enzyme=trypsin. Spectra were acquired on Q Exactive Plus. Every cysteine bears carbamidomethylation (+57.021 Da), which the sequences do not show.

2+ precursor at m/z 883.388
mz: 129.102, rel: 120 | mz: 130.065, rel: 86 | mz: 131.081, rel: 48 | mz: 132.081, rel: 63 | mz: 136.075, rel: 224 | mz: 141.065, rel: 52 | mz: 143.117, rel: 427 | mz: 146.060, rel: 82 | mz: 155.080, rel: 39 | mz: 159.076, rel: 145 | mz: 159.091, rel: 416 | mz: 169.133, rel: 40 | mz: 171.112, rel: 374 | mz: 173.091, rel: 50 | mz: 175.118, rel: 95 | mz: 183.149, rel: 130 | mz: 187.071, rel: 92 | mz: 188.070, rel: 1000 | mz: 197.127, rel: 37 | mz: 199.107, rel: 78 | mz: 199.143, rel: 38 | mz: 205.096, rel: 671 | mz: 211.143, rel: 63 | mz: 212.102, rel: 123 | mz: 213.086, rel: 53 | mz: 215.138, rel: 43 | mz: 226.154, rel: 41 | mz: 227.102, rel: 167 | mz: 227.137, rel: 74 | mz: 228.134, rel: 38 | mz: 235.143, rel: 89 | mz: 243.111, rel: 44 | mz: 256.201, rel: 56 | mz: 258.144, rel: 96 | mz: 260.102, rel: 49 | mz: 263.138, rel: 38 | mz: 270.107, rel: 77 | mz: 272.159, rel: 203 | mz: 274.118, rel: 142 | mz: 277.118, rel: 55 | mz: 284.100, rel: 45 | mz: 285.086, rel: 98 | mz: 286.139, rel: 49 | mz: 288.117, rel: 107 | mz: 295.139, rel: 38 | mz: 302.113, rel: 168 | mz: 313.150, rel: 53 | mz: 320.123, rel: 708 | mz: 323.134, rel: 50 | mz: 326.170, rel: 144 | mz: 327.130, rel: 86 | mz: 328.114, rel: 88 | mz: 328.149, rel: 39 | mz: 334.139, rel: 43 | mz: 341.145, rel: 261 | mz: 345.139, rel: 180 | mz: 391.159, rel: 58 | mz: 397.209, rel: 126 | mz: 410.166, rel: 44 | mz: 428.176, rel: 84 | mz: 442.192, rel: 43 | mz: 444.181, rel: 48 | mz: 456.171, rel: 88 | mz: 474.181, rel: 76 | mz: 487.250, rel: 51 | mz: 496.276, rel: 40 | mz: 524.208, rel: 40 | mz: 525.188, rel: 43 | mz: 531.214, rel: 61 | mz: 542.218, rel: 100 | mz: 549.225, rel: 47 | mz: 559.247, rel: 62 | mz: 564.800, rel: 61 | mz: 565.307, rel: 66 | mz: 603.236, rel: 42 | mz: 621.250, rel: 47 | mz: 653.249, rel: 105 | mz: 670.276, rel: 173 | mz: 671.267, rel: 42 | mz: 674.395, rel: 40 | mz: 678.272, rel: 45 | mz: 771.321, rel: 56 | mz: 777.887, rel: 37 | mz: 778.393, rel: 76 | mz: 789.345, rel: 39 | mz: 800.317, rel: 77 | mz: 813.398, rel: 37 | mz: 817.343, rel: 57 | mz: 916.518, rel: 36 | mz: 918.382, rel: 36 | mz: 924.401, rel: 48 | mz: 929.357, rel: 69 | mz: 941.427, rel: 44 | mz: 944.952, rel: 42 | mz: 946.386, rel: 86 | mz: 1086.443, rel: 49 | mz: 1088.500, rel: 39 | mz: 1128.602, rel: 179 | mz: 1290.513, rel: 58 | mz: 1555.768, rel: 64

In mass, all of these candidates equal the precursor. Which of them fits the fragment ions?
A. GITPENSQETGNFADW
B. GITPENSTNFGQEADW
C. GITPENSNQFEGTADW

The answer is C. b and y ions matched to peaks: 5 for A, 5 for B and 9 for C.

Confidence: high, 99%
Annotation: 320.123 y2+, 205.096 y1+, 143.117 a2+, 159.091 imm(W), 171.112 b2+, 341.145 internal PEN, 272.159 b3+, 345.139 internal GTAD, 670.276 internal PENSNQ, 302.113 y2-H2O+, 288.117 internal EGT, 542.218 internal PENSN, 428.176 internal PENS, 270.107 internal EGT-H2O, 531.214 y5-H2O+, 391.159 y3+, 323.134 internal PEN-H2O, 924.401 b9-NH3+, 444.181 internal NSNQ, 549.225 y5+, 678.272 y6+, 941.427 b9+, 442.192 internal TPEN, 334.139 internal FEG, 328.149 internal TPE, 1088.500 b10+